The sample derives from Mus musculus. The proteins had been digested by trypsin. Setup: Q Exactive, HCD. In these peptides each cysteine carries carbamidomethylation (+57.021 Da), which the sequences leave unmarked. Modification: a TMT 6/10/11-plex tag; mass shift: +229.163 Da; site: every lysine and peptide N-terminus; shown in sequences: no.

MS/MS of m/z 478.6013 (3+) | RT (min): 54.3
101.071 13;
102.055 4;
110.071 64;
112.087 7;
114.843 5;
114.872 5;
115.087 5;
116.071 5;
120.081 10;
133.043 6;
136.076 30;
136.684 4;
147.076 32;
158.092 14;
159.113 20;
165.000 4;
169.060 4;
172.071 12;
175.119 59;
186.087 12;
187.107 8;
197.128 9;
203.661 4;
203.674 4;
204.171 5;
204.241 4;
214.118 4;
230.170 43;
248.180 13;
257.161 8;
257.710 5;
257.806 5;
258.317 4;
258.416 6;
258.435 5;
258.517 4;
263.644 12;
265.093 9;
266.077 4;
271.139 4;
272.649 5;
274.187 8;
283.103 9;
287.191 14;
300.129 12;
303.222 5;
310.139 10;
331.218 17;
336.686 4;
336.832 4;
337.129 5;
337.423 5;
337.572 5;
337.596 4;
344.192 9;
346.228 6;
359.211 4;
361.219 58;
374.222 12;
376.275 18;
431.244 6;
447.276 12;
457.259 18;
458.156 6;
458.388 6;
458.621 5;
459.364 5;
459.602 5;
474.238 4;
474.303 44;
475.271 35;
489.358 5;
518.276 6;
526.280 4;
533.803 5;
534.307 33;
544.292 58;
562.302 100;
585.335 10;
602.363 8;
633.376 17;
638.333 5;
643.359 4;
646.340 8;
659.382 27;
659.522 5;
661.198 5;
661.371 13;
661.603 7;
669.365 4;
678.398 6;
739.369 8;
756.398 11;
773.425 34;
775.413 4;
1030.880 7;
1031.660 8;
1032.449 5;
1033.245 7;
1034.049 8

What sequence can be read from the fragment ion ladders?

The precursor ion at m/z 478.6013 carries charge 3+, so its neutral mass is 1432.782 Da.

y ladder as read from the C-terminus, with water plus a proton (19.018) as the base:
y1 175.119: +156.101 = R
y2 274.187: +99.068 = V
y3 361.219: +87.032 = S
y4 474.303: +113.084 = L/I
y5 602.363: +128.060 = Q
y6 659.382: +57.019 = G
y7 773.425: +114.043 = N
From the end of the y ladder to the whole peptide (MH+): 660.36 = a stretch that the mass alone does not identify

The b series is read from the N-terminus and starts from a proton (1.007):
b1 287.191: +286.184 = G with the terminal +229.16
b2 374.222: +87.031 = S
b3 475.271: +101.049 = T
b4 562.302: +87.031 = S
b5 661.371: +99.069 = V
b6 775.413: +114.042 = N

The assignment is GSTSVNGQISVR, and calculation gives its mass as 1432.784 Da. The steps do not tell L from I, so the letters chosen there are not shown by the ladders.

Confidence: 0.99
Peak identities: imm(Q) (101.071) | imm(R-NH3) (112.087) | y1-NH3 (158.092) | internal SV-CO (159.113) | internal NG (172.071) | y1 (175.119) | internal GQ (186.087) | internal SV (187.107) | internal VN (214.118) | intact tag (230.170) | y2-NH3 (257.161) | internal VNG (271.139) | y2 (274.187) | b1 (287.191) | internal NGQ (300.129) | y3-NH3 (344.192) | a2 (346.228) | y3 (361.219) | b2 (374.222) | a3 (447.276) | b3-H2O (457.259) | y4 (474.303) | b3 (475.271) | a4 (534.307) | b4-H2O (544.292) | b4 (562.302) | y5-NH3 (585.335) | y5 (602.363) | a5 (633.376) | b5-H2O (643.359) | y6 (659.382) | b5 (661.371) | y7-NH3 (756.398) | y7 (773.425) | b6 (775.413)